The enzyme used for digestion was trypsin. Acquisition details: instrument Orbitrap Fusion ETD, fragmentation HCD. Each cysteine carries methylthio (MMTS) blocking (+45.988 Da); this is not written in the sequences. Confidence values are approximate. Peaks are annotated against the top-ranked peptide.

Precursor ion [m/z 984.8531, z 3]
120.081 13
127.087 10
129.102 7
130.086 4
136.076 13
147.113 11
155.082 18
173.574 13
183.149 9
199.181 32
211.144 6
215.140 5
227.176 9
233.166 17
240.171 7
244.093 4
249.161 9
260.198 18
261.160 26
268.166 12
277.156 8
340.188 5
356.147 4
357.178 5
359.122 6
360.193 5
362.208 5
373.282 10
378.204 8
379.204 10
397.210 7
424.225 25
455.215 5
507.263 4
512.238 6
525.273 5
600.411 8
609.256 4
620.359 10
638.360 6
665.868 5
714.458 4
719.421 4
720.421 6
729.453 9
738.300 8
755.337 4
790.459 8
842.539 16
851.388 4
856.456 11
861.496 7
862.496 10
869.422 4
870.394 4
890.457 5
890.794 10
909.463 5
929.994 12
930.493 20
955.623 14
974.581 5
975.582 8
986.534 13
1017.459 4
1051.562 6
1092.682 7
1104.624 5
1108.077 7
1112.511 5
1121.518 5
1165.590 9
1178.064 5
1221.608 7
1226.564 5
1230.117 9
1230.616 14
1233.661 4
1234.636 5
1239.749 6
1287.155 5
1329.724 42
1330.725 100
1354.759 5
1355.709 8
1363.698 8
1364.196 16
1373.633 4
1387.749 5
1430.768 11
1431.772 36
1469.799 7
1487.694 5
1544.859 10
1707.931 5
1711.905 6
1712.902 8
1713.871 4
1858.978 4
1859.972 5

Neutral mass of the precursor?
Mass (neutral) 2951.537 Da, computed as (m/z − 1.00728) × 3.

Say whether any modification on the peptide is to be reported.
No.

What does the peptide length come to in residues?
The peptide is 25 residues long.

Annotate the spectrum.
147.113  y1
260.198  y2
373.282  y3
600.411  y5
729.453  y6
842.539  y7
955.623  y8
1092.682  y9
1239.749  y10
1469.799  y12
1711.905  y14
856.456  y14 2+
1858.978  y15
929.994  y15 2+
986.534  y16 2+
1108.077  y18 2+
1165.590  y19 2+
1230.117  y20 2+
890.457  y22 3+
1363.698  y23 2+
909.463  y23 3+
227.176  b2
129.102  y1-H2O
130.086  y1-NH3
1221.608  y20-NH3 2+
199.181  a2
268.166  internal-IGP
340.188  internal-PLE
357.178  internal-NEL
359.122  internal-EDN
397.210  internal-GPLE
455.215  internal-PLED
120.081  Imm-F
890.794  y22 3+ isotope
930.493  y15 2+ isotope
1230.616  y20 2+ isotope
1364.196  y23 2+ isotope
1712.902  y14 isotope
1859.972  y15 isotope

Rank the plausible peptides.
1. IIGPLEDNELFNQDDFHLLENIILK | confident, 99%
Further peaks fit a co-eluting peptide: FIYITPEELAAVANFIR, 2+, precursor 984.03. Ions: b2 261.160, b3 424.225, b5 638.360, y6 719.421, y7 790.459, y8 861.496, y9 974.581, y12 1329.724, y13 1430.768